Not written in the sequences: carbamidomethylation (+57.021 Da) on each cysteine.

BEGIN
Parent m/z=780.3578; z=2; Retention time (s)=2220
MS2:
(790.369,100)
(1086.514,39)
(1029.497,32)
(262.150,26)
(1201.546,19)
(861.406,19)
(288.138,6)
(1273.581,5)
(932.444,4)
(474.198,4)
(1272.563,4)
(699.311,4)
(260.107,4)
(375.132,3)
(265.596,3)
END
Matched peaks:
m/z 262.150: y2
m/z 790.369: y8
m/z 861.406: y9
m/z 932.444: y10
m/z 1029.497: y11
m/z 1086.514: y12
m/z 1201.546: y13
m/z 288.138: b3
m/z 474.198: b5
m/z 699.311: b8
m/z 260.107: internal GMA
m/z 375.132: internal GMAD
Ranked matches:
* VGMADGPAAPTSGADSR (99%)
PTMs: none
Molecular formula: C62H102N20O25S
Calculated monoisotopic mass: 1558.7046 Da
Error: -2.3 ppm
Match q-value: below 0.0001
Protein match: Uncharacterized protein (A0A3Q7FTM5)
Species: Solanum lycopersicum
Precursor neutral mass: 1558.701 Da
Order not fixed by the main ion series: V1-M3, P10-D15, S16-R17

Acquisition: Sample source (organism): Solanum lycopersicum. Conditions of this sample: strain: Micro-Tom; material: stamens from 10 mm floral buds. Protein cleavage by trypsin. The instrument used was Q Exactive.